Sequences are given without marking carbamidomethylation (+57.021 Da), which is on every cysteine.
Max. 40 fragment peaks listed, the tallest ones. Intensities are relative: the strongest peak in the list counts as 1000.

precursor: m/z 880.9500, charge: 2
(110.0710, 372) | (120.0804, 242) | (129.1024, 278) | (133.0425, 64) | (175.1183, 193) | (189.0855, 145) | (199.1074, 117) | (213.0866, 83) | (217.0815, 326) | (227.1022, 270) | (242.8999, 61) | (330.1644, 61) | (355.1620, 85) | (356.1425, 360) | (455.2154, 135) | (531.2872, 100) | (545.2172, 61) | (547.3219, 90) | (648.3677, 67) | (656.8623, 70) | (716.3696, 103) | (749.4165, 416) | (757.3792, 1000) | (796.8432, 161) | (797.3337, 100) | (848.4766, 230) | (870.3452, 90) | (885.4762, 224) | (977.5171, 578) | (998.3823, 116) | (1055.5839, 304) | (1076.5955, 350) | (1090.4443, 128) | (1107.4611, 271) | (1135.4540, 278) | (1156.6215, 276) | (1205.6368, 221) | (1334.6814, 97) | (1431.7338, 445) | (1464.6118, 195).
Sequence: SELPEEVEVTTLASTR
Assignment confidence: 99%
Modified residues: none
Calculated mass: 1759.8840 Da
Precursor error: +0.8 ppm
Matched intensity: 44%
Residues the ladder does not order: S1-E2, L12-T15
Fragment ions:
mz,ion
175.1183,y1+
189.0855,a2+
217.0815,b2+
330.1644,b3+
356.1425,int(PEE)
455.2154,int(PEEV)
547.3219,y5+
648.3677,y6+
716.3696,y13++
749.4165,y7+
848.4766,y8+
977.5171,y9+
1076.5955,y10+
1205.6368,y11+
1334.6814,y12+
1431.7338,y13+

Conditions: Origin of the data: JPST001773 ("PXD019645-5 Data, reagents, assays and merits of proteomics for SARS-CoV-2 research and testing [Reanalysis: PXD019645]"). Proteolytic enzyme: trypsin. Instrument = Orbitrap Fusion Lumos.